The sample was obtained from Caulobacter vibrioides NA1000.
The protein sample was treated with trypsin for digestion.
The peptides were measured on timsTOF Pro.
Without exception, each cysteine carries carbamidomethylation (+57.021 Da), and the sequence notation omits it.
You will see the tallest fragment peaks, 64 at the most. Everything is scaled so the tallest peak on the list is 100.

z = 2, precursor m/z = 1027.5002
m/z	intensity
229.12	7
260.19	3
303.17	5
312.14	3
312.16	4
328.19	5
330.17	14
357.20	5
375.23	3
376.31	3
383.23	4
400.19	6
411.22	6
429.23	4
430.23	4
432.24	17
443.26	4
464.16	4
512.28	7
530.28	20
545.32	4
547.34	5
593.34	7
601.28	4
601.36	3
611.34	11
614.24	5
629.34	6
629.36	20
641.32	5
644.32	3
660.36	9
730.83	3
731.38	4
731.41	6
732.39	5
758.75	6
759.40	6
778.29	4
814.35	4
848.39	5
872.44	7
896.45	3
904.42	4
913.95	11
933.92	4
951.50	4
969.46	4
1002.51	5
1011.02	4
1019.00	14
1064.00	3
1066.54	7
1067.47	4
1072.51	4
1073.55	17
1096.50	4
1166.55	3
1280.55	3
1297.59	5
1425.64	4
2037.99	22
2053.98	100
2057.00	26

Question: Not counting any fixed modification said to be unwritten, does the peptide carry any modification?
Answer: No modification to report.

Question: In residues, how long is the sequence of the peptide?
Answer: 20 residues long.

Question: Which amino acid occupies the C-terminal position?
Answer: Lysine [K].

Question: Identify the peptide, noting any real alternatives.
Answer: VETVTVENSGSGYADLGDLK - 0.99

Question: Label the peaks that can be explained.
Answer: 2053.98 (precursor); 530.28 (b5); 629.36 (b6); 432.24 (y4); 1019.00 (precursor-NH3(2+)); 330.17 (b3); 611.34 (b6-H2O); 660.36 (y6); 229.12 (b2); 512.28 (b5-H2O); 872.44 (b8); 411.22 (b4-H2O); 312.16 (b3-H2O); 429.23 (b4); 731.38 (y7); 545.32 (y5); 969.46 (y19-NH3(2+)); 1425.64 (y14); 375.23 (y3)

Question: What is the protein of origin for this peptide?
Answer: Pectin lyase-related protein (CCNA_03521, A0A0H3CDA9), residues 204 to 223.

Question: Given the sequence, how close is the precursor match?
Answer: Since the calculated m/z is 1027.4998, the error works out to +0.3 ppm.

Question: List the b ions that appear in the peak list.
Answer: b2, b3, b4, b5, b6 and b8.